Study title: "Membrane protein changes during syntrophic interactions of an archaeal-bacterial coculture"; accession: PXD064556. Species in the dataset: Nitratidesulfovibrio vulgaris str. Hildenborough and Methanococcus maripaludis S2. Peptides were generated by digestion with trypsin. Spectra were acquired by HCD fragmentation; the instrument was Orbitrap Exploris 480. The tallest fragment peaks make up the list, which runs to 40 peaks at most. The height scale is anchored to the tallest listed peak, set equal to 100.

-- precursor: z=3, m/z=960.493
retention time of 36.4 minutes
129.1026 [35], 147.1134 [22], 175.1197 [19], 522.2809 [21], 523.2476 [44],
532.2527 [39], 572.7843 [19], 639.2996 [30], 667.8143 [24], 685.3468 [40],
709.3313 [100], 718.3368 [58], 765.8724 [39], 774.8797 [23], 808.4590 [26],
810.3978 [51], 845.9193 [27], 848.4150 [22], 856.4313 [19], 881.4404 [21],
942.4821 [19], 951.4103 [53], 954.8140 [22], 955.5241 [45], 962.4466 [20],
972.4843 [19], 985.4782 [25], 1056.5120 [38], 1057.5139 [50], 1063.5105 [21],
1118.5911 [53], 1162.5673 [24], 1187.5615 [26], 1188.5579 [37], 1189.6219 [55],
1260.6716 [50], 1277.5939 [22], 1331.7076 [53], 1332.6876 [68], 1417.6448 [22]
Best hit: RHDIYYNTVDGTLAAAYFYKDLAAK (99%)
PTMs: none
Explained intensity: 73%
Bonds covered: 16 of 24
Organism: Nitratidesulfovibrio vulgaris
Fragment assignments: 129.1026 -> y1-18; 147.1134 -> y1; 522.2809 -> b4; 523.2476 -> b8-18^2; 532.2527 -> b8^2; 572.7843 -> b9-18^2; 639.2996 -> b10^2; 667.8143 -> b11^2; 685.3468 -> b5; 709.3313 -> b12-18^2; 718.3368 -> b12^2; 765.8724 -> b13-18^2; 774.8797 -> b13^2; 808.4590 -> y7; 810.3978 -> b14^2; 845.9193 -> b15^2; 848.4150 -> b6; 881.4404 -> b16^2; 954.8140 -> p-17^3; 955.5241 -> y8; 962.4466 -> b7; 1063.5105 -> b8; 1118.5911 -> y9; 1162.5673 -> b9; 1189.6219 -> y10; 1260.6716 -> y11; 1277.5939 -> b10; 1331.7076 -> y12; 1417.6448 -> b12-18